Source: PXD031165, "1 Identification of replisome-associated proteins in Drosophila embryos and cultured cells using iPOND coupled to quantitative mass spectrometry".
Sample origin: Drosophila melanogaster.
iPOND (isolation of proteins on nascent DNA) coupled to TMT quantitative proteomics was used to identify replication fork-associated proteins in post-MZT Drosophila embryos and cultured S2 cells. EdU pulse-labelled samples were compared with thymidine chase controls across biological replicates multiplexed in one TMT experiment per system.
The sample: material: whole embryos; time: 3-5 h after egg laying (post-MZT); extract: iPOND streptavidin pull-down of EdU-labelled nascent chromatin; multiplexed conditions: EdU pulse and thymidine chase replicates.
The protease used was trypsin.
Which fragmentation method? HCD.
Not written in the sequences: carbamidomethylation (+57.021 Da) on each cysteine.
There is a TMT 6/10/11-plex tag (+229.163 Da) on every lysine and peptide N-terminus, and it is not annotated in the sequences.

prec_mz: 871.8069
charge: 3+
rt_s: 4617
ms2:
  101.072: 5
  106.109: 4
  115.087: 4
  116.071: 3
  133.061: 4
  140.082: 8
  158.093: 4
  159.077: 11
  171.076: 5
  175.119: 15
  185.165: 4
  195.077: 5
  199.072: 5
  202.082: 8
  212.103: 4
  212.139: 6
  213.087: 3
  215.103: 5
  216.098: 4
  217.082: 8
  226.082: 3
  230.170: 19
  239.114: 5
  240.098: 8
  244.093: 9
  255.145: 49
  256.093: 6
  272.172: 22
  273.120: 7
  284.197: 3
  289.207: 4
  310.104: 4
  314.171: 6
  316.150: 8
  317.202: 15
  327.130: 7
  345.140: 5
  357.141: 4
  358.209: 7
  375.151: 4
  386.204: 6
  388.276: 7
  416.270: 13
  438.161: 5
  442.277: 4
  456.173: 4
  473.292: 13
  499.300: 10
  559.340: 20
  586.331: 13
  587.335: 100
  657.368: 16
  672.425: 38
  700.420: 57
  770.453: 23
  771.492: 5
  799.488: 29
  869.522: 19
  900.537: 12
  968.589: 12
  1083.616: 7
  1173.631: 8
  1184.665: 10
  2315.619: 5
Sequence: SVGNIVTGTDQQTDVVIASGGLPR - very strong
Mods: only the fixed ones
Matched intensity: 86%
Cleavages seen: 19 of 23
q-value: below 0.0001
Protein match: Importin subunit alpha (Pen, P52295)
Protein positions: 305-328
Precursor neutral mass: 2612.399 Da
Order taken from the database: G8-D10, G21-L22
Peak assignments:
101.072 → imm. Q
158.093 → y1-NH3
159.077 → int. TG
175.119 → y1
199.072 → int. TD-H2O
202.082 → int. SGG
215.103 → int. DV
216.098 → int. ASG
217.082 → int. TD
230.170 → intact tag
244.093 → int. DQ
255.145 → y2-NH3
272.172 → y2
273.120 → int. ASGG
284.197 → int. VIA
289.207 → a1
314.171 → int. DVV
316.150 → int. TDV
317.202 → b1
327.130 → int. TDQ-H2O
345.140 → int. TDQ
375.151 → int. TGTD
388.276 → a2
416.270 → b2
442.277 → y4
473.292 → b3
499.300 → y5
559.340 → a4
586.331 → y6
587.335 → b4
657.368 → y7
672.425 → a5
700.420 → b5
770.453 → y8
771.492 → a6
799.488 → b6
869.522 → y9
900.537 → b7
968.589 → y10
1083.616 → y11
1173.631 → b10
1184.665 → y12